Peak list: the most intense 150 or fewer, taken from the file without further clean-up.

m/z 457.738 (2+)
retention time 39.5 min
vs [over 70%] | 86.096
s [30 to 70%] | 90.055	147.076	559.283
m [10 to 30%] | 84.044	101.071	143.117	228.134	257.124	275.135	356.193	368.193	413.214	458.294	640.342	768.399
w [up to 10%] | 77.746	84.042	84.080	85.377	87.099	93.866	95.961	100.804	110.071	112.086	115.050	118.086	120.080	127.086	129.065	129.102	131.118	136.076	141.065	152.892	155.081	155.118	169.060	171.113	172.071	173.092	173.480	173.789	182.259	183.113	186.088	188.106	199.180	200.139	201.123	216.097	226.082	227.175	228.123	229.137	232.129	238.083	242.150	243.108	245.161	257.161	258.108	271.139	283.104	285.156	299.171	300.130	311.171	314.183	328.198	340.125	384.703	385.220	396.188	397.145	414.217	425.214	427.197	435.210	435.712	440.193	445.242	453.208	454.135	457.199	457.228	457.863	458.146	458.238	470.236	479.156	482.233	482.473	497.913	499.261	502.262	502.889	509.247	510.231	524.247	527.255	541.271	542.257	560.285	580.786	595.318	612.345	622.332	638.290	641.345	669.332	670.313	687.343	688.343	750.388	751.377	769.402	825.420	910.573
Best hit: GGIQGGGIQGA
Chance of being right: 0.99
Other candidates: none close
Modified residues: none
Formula: C37H63N13O14
Calculated mass: 913.4617 Da
Matched intensity: 70%
Protein's organism: Homo sapiens
Measured neutral mass: 913.461 Da
Stretches of unproven order: none
Fragment matches: 90.055 is y1, 147.076 is y2, 275.135 is y3, 445.242 is y5, 502.262 is y6, 559.283 is y7, 687.343 is y8, 115.050 is b2, 228.134 is b3, 356.193 is b4, 413.214 is b5, 470.236 is b6, 527.255 is b7, 640.342 is b8, 768.399 is b9, 825.420 is b10, 129.065 is y2-H2O, 257.124 is y3-H2O, 258.108 is y3-NH3, 542.257 is y7-NH3, 670.313 is y8-NH3, 396.188 is b5-NH3, 453.208 is b6-NH3, 509.247 is b7-H2O, 510.231 is b7-NH3, 622.332 is b8-H2O, 750.388 is b9-H2O, 751.377 is b9-NH3, 200.139 is a3, 328.198 is a4, 385.220 is a5, 499.261 is a7, 612.345 is a8, 143.117 is int(GI-CO), 171.113 is int(GI), 172.071 is int(GGG), 186.088 is int(QG), 242.150 is int(IQ), 243.108 is int(QGG), 285.156 is int(GGGI), 299.171 is int(GIQ), 300.130 is int(QGGG), 84.044 is immonium Q-NH3, 86.096 is immonium L/I, 101.071 is immonium Q, 87.099 is immonium L/I M+1, 229.137 is b3 M+1, 414.217 is b5 M+1, 560.285 is y7 M+1, 641.345 is b8 M+1, 688.343 is y8 M+1, 769.402 is b9 M+1

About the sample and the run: Organism: Homo sapiens. The sample: run type: fraction series; strain: SK-N-MC expressing HLA-A*02:01; material: cells; health: Ewing sarcoma; treatment: interferon gamma; dose: 100 IU/mL; time: 24 h; extract: HLA class I peptides (bb7.2 immunoprecipitation); fraction: 10. The workflow contained no protease digestion step. Spectra were acquired by HCD fragmentation; the instrument was Orbitrap Fusion.